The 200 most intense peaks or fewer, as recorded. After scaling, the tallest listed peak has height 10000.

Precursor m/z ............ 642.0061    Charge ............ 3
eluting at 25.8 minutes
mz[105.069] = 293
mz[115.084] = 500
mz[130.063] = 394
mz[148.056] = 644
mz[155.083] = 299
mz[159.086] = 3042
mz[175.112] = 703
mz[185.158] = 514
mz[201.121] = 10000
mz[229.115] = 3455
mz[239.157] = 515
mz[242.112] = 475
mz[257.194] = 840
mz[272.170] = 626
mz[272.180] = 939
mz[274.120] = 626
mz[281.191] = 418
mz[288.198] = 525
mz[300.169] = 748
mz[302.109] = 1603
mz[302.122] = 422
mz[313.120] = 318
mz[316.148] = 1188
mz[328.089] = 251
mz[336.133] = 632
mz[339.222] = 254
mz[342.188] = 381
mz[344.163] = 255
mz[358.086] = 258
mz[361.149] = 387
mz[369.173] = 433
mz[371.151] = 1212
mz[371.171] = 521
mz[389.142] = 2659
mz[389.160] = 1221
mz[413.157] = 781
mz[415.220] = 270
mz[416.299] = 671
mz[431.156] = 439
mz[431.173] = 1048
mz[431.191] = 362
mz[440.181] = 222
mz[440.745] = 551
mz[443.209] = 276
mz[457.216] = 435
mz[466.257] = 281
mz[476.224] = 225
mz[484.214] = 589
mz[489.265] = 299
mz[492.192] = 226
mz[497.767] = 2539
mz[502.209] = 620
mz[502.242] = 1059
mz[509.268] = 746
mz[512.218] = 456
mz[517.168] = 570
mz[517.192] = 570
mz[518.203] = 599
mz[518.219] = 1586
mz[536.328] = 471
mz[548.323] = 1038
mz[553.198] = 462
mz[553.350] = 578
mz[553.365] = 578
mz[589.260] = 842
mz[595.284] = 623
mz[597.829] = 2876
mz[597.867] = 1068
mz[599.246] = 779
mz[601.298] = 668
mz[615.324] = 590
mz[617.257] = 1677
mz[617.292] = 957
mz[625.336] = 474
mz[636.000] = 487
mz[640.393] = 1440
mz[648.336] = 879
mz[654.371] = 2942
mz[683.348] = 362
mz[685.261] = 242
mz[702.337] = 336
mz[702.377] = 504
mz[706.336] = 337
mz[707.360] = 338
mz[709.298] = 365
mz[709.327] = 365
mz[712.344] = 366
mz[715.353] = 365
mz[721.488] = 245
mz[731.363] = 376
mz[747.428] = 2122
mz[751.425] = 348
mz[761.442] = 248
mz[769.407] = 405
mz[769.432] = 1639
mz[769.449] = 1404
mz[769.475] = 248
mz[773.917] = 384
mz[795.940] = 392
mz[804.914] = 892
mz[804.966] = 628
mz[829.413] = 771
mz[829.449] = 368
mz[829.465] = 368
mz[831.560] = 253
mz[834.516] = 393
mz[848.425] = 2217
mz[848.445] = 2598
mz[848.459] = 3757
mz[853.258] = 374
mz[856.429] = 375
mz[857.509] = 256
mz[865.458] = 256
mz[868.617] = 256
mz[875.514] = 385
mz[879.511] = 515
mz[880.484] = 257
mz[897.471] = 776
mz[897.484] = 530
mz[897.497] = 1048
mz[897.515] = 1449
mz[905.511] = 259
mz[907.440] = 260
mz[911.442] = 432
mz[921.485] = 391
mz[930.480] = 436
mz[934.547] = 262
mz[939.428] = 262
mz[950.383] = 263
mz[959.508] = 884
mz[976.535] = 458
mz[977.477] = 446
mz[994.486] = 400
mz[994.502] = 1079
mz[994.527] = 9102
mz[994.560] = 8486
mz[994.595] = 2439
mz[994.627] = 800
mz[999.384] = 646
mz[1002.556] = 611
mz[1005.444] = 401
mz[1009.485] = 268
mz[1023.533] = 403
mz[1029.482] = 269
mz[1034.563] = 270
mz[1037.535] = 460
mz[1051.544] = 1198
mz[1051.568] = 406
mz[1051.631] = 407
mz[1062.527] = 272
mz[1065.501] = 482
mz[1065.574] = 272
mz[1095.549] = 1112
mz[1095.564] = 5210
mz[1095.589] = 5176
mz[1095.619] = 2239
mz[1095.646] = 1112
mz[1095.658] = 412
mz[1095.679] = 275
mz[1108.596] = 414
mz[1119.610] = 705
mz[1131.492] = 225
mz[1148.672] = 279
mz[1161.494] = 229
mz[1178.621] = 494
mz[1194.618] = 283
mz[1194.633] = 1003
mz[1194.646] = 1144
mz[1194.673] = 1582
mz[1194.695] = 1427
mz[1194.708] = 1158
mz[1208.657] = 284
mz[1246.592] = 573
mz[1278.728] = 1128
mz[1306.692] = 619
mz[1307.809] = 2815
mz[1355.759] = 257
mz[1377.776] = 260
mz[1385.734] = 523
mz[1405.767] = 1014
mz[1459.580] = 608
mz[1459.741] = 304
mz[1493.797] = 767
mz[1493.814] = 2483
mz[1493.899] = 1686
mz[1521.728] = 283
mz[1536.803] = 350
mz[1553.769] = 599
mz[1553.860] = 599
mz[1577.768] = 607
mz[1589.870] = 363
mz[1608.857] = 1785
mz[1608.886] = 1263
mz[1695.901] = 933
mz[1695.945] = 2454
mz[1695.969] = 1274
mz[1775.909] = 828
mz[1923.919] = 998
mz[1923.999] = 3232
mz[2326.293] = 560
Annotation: 175.112 y1; 288.198 y2; 416.299 y3; 553.350 y4; 640.393 y5; 769.432 y6; 897.484 y7; 994.527 y8; 497.767 y8++; 1095.589 y9; 1194.646 y10; 597.829 y10++; 654.371 y11++; 1493.814 y12; 747.428 y12++; 1608.857 y13; 804.914 y13++; 1695.901 y14; 848.445 y14++; 229.115 b2; 316.148 b3; 431.173 b4; 617.257 b5; 829.413 b7; 930.480 b8; 536.328 y4-NH3; 751.425 y6-H2O; 880.484 y7-NH3; 440.745 y7-NH3++; 976.535 y8-H2O; 977.477 y8-NH3; 489.265 y8-NH3++; 795.940 y13-H2O++; 413.157 b4-H2O; 599.246 b5-H2O; 712.344 b6-H2O; 1009.485 b9-H2O; 201.121 a2; 589.260 a5; 636.000 precursor-H2O+++; 1923.999 precursor; 389.142 internal SDW
First choice: DLSDWLVTPQESHKLR
Match confidence: secure, 99%
Next best: n/a
Elemental formula: C85H134N24O27 | Calculated mass: 1922.9850 Da | Explained intensity: 38% | Bond coverage: 14 of 15 | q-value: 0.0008 | Source protein: Nuclear receptor coactivator 4 (NCOA4, Q13772) | Taxon: Homo sapiens | Observed mass: 1922.996 Da

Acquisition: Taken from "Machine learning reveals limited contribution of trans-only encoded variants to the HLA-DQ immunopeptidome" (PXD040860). The sample is from Homo sapiens. Conditions of this sample: run type: fraction series; strain: IHW09075; material: HLA-homozygous B lymphoblastoid cells; medium: RPMI with 15% fetal bovine serum and sodium pyruvate; extract: HLA-DQ-bound peptides (SPVL3 antibody affinity eluate); fraction: RP-HPLC fraction 22. Digestion: none; peptides measured without protease treatment. Tandem mass spectra were obtained on TripleTOF 5600.